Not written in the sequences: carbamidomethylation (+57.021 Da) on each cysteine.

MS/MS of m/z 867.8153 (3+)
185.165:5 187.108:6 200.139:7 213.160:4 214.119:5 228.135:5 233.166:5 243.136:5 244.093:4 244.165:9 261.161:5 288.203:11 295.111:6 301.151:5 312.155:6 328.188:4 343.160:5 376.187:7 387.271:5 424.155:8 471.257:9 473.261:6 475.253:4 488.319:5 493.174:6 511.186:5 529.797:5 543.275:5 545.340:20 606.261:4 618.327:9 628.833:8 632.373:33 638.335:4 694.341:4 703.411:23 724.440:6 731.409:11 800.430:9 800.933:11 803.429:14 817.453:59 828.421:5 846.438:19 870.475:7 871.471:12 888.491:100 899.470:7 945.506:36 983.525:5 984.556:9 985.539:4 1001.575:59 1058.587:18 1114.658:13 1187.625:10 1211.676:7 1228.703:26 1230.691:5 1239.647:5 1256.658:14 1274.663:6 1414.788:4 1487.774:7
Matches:
- KNEVFLDVIESVNLLANASGTVLR | firm, 99%
Formula: C115H193N31O37
Theoretical neutral mass: 2600.4174 Da
Precursor error: +2.6 ppm
Neutral mass: 2600.424 Da
Stretches of unproven order: K1-V4, L23-R24
Peak assignments: 185.165 is internal-VI-28; 187.108 is internal-SV; 200.139 is internal-NL-28; 213.160 is internal-VI; 214.119 is internal-VN; 228.135 is internal-NL; 233.166 is internal-FL-28; 243.136 is internal-IE; 244.093 is internal-NE; 261.161 is internal-FL; 288.203 is y2; 301.151 is b5-17(2+); 328.188 is internal-LDV; 343.160 is internal-NEV; 376.187 is internal-EVF; 387.271 is y3; 471.257 is b4; 473.261 is b8(2+); 475.253 is internal-VFLD; 488.319 is y4; 529.797 is b9(2+); 545.340 is y5; 618.327 is b5; 628.833 is b11-18(2+); 632.373 is y6; 703.411 is y7; 731.409 is b6; 800.430 is y8-17; 800.933 is b14(2+); 817.453 is y8; 828.421 is b7-18; 846.438 is b7; 870.475 is y9-18; 871.471 is y9-17; 888.491 is y9; 945.506 is b8; 984.556 is y10-17; 985.539 is b18(2+); 1001.575 is y10; 1058.587 is b9; 1114.658 is y11; 1187.625 is b10; 1211.676 is y12-17; 1228.703 is y12; 1256.658 is b11-18; 1274.663 is b11; 1487.774 is b13

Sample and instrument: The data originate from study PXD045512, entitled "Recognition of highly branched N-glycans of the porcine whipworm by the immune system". The analysed material came from Trichuris suis. The protein sample was treated with trypsin for digestion. The spectra were recorded on Q Exactive.